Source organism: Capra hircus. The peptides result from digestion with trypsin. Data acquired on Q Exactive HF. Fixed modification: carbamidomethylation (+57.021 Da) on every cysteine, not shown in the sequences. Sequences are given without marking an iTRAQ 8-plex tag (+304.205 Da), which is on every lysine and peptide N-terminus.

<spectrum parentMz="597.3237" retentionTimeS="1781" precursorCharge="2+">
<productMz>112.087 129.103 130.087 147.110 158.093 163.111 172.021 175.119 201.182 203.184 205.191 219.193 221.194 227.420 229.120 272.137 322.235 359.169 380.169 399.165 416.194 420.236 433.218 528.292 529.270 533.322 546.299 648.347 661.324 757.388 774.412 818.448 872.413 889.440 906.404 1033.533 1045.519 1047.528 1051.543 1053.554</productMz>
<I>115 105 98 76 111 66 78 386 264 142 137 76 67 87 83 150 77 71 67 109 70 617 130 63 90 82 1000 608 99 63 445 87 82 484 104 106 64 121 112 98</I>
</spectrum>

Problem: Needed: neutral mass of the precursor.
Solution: Applying (m/z − 1.00728) × 2 yields 1192.633 Da.

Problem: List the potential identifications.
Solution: DLDLGSNR (0.99)

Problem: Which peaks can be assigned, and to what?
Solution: 112.087 [Imm-R-NH3], 158.093 [y1-NH3], 175.119 [y1], 272.137 [y2-NH3], 359.169 [y3-NH3], 416.194 [y4-NH3], 420.236 [b1], 433.218 [y4], 528.292 [y5-H2O], 529.270 [y5-NH3], 533.322 [b2], 546.299 [y5], 648.347 [b3], 661.324 [y6], 757.388 [y7-NH3], 774.412 [y7], 818.448 [b5]

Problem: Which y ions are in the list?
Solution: y1, y4, y5, y6 and y7.

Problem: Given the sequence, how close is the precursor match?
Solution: Against the calculated m/z of 597.3250, the error is -2.2 ppm.

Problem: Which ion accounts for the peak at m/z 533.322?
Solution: That's b2 at m/z 533.322, in other words the first 2 residues (DL), charge 1+.